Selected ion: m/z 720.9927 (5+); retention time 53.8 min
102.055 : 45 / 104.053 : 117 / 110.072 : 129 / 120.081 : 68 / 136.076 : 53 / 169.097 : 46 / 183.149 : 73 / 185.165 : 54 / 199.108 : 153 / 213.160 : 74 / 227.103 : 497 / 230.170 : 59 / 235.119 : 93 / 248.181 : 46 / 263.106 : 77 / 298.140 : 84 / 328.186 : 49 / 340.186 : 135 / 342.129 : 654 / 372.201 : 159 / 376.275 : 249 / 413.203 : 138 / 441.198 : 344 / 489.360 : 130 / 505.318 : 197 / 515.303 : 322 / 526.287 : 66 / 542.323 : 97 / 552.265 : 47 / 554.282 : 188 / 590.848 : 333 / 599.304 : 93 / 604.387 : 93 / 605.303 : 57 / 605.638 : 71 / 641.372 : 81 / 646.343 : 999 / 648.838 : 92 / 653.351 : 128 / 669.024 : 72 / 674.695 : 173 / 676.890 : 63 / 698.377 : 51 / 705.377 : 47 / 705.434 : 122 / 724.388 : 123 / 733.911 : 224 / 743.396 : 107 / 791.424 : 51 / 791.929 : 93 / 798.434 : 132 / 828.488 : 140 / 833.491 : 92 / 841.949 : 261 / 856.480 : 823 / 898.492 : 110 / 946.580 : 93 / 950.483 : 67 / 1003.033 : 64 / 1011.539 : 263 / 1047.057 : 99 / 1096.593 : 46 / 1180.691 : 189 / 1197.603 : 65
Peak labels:
immonium E 102.055
immonium M 104.053
immonium H 110.072
internal AP 169.097
internal VI-CO 185.165
internal TP 199.108
internal VI 213.160
internal PE 227.103
tag ion 230.170
internal PH 235.119
internal APE 298.140
internal DVI 328.186
internal LPE 340.186
internal PED 342.129
y1 376.275
internal PEDV 441.198
y2 505.318
b3 515.303
y7++ 542.323
internal PLPED 552.265
internal PEDVI 554.282
y8++ 590.848
y3 604.387
y9++ 641.372
b4 646.343
internal PEDVIV 653.351
y16+++ 674.695
y10++ 676.890
y17+++ 698.377
y4 705.434
y11++ 733.911
b5 743.396
y12++ 798.434
a6 828.488
y5 833.491
y13++ 841.949
b6 856.480
y14++ 898.492
y6 946.580
y16-NH3++ 1003.033
y16++ 1011.539
y17++ 1047.057
y18++ 1096.593
y8 1180.691
b9 1197.603
Putative peptide: (+229.16)-GVEMPLPEDVIVAPELSENATPHLQTVEK(+229.16), confident, 99%
Modified residues: a TMT 6/10/11-plex tag on the N-terminus and a TMT 6/10/11-plex tag on K29
Elemental formula: C154[13C]8H264N36[15N]2O51S
Mass error: +3.0 ppm
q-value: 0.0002
Precursor neutral mass: 3599.927 Da

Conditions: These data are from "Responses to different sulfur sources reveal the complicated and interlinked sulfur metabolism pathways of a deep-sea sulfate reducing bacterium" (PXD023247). Sample: Oceanidesulfovibrio marinus. Sample details: run type: fraction series; strain: CS1; material: cells. The digestion used trypsin. Mass spectrometer Q Exactive Plus, fragmentation HCD.